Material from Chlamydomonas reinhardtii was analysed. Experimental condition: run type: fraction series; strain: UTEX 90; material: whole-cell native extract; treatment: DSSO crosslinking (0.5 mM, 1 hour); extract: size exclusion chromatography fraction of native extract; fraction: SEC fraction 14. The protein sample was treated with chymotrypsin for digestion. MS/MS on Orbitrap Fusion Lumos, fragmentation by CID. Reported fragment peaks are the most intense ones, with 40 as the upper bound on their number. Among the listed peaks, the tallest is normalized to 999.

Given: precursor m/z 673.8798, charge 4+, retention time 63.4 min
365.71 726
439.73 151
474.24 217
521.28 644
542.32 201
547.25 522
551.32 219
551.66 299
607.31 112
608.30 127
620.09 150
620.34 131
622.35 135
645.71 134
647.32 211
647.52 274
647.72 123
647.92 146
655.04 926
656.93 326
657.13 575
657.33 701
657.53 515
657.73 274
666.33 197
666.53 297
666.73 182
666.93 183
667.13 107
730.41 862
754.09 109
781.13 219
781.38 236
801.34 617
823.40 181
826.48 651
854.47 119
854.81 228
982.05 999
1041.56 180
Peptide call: LIDIRAIREKEASGVPDVPGAASSKL, probability 60%
Measured neutral mass: 2691.490 Da
Fragment matches: 730.41 y8, 365.71 y8^2, 1041.56 y11 +PDV, 521.28 y11^2, 826.48 b15^2, 551.32 b15^3, 982.05 b18^2 +PDV, 655.04 b18^3, 854.47 b25^3, 551.66 b15^3 13C, 854.81 b25^3 13C